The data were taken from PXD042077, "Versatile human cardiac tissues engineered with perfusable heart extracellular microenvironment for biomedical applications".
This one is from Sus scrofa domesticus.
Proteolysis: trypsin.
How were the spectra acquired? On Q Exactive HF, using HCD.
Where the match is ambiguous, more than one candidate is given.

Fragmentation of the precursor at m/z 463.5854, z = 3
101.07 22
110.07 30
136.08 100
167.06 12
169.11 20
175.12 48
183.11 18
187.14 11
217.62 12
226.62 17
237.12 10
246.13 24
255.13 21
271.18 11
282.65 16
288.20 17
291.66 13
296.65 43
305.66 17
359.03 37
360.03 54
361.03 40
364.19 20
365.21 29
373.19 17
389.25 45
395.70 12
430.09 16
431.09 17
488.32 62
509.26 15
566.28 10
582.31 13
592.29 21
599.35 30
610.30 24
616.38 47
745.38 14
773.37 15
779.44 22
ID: RAHSGTYQVTLR [99%]
Chemical formula: C59H97N21O18
Calculated mass: 1387.7320 Da
Mass error: +1.7 ppm
Matched intensity: 70%
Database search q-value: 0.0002
Ion assignments:
* 101.07 = immonium Q
* 110.07 = immonium H
* 136.08 = immonium Y
* 175.12 = y_1
* 183.11 = b_3^2
* 217.62 = b_4-H2O^2
* 226.62 = b_4^2
* 246.13 = b_5-H2O^2
* 255.13 = b_5^2
* 271.18 = y_2-NH3
* 288.20 = y_2
* 296.65 = b_6-H2O^2
* 305.66 = b_6^2
* 365.21 = b_3
* 389.25 = y_3
* 488.32 = y_4
* 509.26 = b_5
* 582.31 = a_6
* 592.29 = b_6-H2O
* 599.35 = y_5-NH3
* 610.30 = b_6
* 616.38 = y_5
* 745.38 = a_7
* 773.37 = b_7
* 779.44 = y_6